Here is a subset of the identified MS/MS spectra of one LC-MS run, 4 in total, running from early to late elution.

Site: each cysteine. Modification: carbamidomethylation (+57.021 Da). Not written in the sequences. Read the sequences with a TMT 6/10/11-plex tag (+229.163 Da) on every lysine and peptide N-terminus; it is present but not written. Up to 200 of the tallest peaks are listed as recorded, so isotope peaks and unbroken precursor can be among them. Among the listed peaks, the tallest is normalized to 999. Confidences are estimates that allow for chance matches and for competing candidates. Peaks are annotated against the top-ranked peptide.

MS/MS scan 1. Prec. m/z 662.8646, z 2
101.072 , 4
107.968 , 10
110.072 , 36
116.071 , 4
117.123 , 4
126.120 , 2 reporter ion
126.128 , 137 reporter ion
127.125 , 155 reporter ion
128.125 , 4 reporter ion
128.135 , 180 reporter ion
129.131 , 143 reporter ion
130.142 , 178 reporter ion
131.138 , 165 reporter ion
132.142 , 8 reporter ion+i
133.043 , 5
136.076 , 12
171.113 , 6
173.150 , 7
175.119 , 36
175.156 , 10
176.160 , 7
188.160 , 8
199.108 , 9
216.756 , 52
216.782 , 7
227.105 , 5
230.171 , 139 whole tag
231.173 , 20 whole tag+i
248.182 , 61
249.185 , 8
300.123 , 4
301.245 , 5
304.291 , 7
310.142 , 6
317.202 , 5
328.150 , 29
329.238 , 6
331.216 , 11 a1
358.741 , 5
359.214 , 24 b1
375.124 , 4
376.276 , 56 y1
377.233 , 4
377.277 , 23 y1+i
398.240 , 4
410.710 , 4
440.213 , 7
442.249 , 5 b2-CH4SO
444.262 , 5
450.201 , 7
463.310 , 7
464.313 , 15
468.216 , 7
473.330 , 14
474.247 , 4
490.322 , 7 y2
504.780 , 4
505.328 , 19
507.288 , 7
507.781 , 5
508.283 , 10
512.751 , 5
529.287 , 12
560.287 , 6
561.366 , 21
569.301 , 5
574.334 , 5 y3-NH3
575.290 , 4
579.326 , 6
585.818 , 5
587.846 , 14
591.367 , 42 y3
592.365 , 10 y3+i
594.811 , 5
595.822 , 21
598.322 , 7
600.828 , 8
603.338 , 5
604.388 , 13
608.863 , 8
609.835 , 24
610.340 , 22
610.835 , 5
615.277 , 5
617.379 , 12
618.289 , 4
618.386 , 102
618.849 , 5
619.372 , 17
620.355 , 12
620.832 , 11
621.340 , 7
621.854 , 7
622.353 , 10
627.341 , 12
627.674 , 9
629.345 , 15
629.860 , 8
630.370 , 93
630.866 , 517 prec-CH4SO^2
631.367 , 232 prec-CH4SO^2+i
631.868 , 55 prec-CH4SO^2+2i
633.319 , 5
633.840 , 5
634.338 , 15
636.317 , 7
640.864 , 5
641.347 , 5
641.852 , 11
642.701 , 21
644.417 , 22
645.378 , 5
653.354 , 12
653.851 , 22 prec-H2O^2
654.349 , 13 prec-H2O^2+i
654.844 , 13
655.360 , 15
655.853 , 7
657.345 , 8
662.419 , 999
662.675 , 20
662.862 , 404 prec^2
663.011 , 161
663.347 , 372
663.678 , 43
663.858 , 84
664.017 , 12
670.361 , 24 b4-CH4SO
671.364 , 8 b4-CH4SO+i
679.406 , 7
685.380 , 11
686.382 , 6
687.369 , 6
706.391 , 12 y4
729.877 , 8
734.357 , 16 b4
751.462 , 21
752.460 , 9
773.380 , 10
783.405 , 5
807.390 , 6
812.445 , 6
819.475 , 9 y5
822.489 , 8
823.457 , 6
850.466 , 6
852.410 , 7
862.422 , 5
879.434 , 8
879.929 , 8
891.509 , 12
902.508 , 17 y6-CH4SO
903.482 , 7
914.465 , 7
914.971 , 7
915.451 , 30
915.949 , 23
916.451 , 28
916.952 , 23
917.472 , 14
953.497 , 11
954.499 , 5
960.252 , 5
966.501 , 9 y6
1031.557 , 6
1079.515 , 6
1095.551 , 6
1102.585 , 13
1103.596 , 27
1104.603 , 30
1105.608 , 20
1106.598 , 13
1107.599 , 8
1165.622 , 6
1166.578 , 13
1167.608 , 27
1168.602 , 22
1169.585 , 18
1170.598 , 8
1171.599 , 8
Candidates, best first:
* EM(ox)LDTNK (0.90)
Error: +2.8 ppm
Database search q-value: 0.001
Order not shown by the fragments: none

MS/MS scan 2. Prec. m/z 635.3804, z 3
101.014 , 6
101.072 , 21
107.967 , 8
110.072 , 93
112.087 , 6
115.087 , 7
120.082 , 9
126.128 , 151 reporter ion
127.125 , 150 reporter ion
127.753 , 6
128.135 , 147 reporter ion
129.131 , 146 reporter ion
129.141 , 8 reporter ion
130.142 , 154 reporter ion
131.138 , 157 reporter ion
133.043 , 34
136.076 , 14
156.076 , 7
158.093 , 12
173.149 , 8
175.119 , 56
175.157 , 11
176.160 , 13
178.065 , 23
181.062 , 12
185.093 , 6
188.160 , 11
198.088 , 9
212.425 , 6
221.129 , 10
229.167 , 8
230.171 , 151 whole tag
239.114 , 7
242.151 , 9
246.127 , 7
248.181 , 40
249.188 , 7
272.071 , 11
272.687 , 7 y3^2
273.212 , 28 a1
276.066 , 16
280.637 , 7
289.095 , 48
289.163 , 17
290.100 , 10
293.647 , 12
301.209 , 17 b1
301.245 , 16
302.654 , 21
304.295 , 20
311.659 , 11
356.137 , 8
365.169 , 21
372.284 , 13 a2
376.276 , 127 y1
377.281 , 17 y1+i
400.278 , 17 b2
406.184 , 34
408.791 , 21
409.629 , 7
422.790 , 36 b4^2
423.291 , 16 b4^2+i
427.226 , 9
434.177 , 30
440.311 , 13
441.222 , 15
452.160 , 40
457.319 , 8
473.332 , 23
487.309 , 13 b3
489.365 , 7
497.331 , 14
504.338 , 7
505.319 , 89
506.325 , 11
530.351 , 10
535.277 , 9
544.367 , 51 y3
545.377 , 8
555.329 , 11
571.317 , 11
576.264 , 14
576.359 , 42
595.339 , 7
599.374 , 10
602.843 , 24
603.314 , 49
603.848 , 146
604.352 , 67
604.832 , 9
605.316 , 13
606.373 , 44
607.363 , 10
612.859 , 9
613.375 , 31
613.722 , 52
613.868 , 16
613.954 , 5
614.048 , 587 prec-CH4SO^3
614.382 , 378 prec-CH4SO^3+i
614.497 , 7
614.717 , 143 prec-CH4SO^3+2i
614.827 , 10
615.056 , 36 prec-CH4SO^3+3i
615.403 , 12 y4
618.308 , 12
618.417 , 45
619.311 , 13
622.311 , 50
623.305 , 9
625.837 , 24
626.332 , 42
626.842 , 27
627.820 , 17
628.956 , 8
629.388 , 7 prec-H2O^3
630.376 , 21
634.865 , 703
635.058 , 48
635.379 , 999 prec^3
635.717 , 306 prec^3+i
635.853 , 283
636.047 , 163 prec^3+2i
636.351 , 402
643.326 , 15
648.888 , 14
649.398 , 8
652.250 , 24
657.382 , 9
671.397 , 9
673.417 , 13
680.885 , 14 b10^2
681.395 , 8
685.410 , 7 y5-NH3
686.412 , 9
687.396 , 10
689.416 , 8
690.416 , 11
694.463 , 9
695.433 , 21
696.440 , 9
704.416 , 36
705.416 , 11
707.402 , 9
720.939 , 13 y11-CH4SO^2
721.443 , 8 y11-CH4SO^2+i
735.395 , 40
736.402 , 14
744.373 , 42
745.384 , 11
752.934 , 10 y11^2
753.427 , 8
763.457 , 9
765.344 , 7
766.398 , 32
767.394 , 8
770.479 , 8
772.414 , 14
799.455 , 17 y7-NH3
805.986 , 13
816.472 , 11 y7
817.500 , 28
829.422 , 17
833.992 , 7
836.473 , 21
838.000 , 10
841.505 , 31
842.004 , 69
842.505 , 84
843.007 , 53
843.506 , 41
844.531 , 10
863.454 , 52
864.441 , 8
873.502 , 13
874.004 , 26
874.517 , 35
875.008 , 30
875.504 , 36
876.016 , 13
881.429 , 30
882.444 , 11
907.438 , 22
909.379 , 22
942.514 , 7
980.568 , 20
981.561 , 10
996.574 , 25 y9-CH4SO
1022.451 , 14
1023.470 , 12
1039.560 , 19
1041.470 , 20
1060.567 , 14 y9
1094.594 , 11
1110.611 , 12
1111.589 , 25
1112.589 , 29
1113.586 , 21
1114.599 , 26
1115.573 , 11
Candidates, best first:
* AVSKPM(ox)GGSAPAK (0.90)
Error: +1.3 ppm
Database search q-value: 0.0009
Order not shown by the fragments: P5-M6, G7-S9, P11-A12

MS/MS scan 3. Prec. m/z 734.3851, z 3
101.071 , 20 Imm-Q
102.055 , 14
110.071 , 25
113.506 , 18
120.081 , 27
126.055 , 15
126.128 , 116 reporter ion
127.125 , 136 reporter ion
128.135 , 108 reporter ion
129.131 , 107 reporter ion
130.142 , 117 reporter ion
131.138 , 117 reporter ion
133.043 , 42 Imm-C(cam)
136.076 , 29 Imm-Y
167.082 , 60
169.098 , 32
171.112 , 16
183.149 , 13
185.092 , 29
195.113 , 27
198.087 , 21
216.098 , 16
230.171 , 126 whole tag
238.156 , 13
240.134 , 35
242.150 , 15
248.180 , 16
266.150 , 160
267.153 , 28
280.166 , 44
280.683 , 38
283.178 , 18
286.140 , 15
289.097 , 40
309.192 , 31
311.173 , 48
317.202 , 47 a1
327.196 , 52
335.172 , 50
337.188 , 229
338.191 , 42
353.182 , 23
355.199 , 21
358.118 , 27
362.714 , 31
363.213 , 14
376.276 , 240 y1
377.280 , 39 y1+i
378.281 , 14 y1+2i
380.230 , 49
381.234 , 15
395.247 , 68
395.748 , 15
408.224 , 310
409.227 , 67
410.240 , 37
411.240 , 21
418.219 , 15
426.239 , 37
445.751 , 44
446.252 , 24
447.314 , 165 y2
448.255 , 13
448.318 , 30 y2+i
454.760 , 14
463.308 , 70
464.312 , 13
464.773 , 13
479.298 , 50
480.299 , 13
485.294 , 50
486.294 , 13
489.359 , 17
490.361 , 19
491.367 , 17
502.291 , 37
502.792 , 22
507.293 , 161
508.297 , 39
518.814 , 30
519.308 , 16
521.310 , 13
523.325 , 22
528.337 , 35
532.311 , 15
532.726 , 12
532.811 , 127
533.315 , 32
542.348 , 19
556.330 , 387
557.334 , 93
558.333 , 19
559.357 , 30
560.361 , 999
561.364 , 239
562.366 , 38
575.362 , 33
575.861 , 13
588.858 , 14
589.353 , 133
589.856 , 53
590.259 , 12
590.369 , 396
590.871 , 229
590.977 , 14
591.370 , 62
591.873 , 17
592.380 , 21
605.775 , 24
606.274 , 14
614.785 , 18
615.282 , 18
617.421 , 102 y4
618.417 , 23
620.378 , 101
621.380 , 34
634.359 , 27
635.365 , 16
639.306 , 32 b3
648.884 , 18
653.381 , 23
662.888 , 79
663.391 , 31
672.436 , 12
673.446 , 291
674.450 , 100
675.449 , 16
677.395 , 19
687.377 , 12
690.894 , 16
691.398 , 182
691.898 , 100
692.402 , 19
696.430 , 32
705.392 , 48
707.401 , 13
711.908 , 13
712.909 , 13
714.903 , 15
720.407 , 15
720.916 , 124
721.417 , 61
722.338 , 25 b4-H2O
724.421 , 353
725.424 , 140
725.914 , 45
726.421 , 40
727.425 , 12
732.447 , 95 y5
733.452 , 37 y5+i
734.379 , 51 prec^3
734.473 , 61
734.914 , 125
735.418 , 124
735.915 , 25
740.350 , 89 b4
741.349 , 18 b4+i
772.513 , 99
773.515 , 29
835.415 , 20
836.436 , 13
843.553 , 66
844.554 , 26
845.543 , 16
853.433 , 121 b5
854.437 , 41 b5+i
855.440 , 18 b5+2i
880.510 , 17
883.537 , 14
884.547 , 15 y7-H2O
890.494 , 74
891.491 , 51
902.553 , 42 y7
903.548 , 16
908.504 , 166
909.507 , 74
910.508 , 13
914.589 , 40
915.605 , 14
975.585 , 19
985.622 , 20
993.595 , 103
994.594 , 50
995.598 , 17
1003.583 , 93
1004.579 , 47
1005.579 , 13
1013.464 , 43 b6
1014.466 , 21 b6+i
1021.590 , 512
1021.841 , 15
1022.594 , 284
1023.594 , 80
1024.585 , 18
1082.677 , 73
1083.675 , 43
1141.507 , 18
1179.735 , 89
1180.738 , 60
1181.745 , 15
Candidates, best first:
* DMYTICQSAGLDGLAK (0.90)
Error: +2.8 ppm
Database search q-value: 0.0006
Order not shown by the fragments: D1-Y3, Q7-A9, G10-L11, G13-L14
Probable second peptide in the scan: SPAAPAPSLPPAAAVLPSK (3+, m/z 734.11): y2 463.308, b3 485.294, b4 556.330, y3 560.361, b5 653.381, y4 673.446, b6 724.421, y5 772.513, y6 843.553, b8 908.504, y7 914.589, y8 985.622, b9 1021.590, y9 1082.677, y10 1179.735

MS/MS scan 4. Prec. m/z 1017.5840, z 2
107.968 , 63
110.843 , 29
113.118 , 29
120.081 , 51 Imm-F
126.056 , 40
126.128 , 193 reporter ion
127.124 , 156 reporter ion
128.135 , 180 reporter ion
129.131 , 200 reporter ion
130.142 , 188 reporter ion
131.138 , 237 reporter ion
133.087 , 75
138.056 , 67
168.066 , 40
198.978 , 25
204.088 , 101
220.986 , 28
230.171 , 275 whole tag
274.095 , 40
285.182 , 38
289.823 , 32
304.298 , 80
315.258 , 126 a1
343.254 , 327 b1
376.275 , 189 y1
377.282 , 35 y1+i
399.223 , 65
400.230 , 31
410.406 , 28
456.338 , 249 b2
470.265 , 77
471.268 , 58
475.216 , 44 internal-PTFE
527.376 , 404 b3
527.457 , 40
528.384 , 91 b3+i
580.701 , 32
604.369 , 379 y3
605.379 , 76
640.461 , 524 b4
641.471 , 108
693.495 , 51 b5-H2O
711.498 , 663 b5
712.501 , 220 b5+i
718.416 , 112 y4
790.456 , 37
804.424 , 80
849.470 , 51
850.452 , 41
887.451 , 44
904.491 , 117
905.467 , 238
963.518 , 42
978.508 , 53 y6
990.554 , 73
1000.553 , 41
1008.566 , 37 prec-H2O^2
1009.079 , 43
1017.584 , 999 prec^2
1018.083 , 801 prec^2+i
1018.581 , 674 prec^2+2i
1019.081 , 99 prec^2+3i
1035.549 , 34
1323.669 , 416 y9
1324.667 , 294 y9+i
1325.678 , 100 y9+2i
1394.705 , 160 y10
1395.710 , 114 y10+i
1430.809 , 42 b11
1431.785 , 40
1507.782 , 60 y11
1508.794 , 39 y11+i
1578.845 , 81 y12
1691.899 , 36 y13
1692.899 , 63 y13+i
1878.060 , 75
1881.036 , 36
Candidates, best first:
* ILALAPTFEMNPMK (0.99)
Error: +3.7 ppm
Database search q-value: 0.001
Order not shown by the fragments: P6-F8, E9-M10, P12-M13

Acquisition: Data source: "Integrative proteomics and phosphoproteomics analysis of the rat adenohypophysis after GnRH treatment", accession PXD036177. Species of origin: Rattus norvegicus. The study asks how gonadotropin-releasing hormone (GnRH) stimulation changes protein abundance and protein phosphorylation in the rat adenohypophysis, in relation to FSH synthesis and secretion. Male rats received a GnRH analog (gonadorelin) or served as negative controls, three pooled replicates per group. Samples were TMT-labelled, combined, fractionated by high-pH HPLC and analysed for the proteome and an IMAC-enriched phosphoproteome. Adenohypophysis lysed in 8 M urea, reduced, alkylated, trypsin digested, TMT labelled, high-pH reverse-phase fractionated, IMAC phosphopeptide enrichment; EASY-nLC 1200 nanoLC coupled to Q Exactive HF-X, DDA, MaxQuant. Conditions of this sample: material: adenohypophysis; multiplexed conditions: negative control and GnRH (gonadorelin) treated. The peptides come from proteins digested with trypsin. Fragmentation type: HCD.